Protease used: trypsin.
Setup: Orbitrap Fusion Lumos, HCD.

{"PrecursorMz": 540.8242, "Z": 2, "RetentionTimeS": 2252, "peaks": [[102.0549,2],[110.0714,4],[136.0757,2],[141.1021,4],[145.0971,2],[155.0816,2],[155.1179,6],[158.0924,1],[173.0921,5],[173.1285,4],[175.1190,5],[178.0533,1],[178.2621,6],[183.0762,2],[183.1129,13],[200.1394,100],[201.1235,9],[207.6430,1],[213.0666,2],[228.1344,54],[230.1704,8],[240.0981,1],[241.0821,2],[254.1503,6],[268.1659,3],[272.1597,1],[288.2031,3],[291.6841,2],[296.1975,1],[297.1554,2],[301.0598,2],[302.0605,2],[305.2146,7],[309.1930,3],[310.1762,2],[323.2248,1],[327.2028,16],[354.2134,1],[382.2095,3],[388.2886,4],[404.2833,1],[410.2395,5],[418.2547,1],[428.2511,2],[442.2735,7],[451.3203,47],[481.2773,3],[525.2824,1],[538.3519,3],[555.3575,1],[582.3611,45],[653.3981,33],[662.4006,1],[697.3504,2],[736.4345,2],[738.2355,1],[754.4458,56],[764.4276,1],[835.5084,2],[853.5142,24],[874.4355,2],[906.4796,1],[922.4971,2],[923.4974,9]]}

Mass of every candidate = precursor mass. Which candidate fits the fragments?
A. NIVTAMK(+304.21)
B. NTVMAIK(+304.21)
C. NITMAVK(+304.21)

(A)
For the b and y ions, the match counts are 8 for A, 1 for B and 3 for C.

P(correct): 98%
Peaks accounted for: 145.0971 = int(TA-CO), 155.0816 = int(TA-H2O), 173.0921 = int(TA), 173.1285 = int(VT-CO), 183.1129 = int(VT-H2O), 200.1394 = a(2), 201.1235 = int(VT), 228.1344 = b(2), 254.1503 = int(VTA-H2O), 272.1597 = int(VTA), 305.2146 = whole tag, 309.1930 = b(3)-H2O, 310.1762 = b(3)-NH3, 327.2028 = b(3), 410.2395 = b(4)-H2O, 418.2547 = y(5)-H2O++, 428.2511 = b(4), 451.3203 = y(1), 481.2773 = b(5)-H2O, 582.3611 = y(2), 653.3981 = y(3), 736.4345 = y(4)-H2O, 754.4458 = y(4), 835.5084 = y(5)-H2O, 853.5142 = y(5)